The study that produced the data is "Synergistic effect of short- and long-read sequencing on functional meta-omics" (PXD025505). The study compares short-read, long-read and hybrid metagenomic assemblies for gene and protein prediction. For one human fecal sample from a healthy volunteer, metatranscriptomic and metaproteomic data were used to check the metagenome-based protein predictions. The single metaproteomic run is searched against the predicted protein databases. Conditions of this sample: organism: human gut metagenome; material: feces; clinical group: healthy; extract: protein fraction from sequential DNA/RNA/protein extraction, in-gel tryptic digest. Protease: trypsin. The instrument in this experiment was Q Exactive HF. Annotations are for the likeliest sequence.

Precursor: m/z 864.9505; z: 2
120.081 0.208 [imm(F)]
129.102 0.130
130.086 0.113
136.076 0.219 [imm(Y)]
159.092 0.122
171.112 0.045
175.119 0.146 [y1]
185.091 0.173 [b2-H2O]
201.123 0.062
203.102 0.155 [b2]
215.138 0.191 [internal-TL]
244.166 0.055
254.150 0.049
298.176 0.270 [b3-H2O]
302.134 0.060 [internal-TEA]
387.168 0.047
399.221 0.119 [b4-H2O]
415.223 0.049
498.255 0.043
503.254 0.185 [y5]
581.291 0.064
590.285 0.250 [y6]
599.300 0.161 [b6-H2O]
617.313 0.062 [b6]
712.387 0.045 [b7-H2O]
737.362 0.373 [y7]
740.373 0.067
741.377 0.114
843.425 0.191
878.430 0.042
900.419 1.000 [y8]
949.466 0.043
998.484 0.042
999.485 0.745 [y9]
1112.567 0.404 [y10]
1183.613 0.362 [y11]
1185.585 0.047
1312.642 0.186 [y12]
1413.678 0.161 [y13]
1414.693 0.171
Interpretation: TTLTEALVYFSGAAER
Match confidence: 90%
Other possibilities: none
Modifications: none; Molecular formula: C77H121N19O26; Bond coverage: 11 of 15; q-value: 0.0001